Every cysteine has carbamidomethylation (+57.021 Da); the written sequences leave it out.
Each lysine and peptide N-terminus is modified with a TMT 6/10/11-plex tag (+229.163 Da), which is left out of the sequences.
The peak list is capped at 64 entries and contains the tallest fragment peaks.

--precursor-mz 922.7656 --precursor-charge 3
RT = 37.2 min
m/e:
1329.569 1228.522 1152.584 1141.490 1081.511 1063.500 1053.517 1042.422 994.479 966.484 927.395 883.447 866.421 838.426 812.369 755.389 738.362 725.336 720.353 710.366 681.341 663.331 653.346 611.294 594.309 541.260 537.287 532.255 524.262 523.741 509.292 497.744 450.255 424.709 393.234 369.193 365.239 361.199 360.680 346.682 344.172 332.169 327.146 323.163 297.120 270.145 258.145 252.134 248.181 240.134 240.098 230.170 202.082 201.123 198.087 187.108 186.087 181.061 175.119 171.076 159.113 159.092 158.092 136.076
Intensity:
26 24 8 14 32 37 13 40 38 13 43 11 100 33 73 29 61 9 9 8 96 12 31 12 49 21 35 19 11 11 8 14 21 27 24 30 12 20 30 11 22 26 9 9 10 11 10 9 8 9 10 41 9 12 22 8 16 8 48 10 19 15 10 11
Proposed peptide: YGSGSGQQSVTGVTSVDDSNSYWR (prob. 99%)
Chemical formula: C114[13C]4H177N32[15N]O44; Mass error: +0.7 ppm; Explained intensity: 77%; Cleavages seen: 20 of 23; Species: Rattus norvegicus; Precursor neutral mass: 2765.275 Da
Fragment matches: 866.421: b7, 681.341: b5, 812.369: y6, 738.362: b6, 594.309: b4, 175.119: y1, 927.395: y7, 230.170: intact tag, 1042.422: y8, 994.479: b8, 1063.500: b9-H2O, 537.287: b3, 838.426: a7, 1081.511: b9, 653.346: a5, 1329.569: y11, 1228.522: y10, 393.234: b1, 344.172: y2-NH3, 450.255: b2, 361.199: y2, 159.113: internal SV-CO, 186.087: internal GQ, 159.092: imm. W, 1141.490: y9, 966.484: a8, 1053.517: a9, 611.294: y4, 201.123: internal VT, 365.239: a1, 663.331: b5-H2O, 524.262: y3, 136.076: imm. Y, 258.145: internal VTG, 158.092: y1-NH3, 720.353: b6-H2O, 202.082: internal SN, 240.134: internal VTG-H2O, 725.336: y5, 509.292: a3, 187.108: internal SV, 710.366: a6

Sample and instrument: The material is from Rattus norvegicus. Sample conditions: material: whole brain. Proteins were subjected to digestion with trypsin. The fragmentation method was HCD, and the measurements were made on Orbitrap Fusion.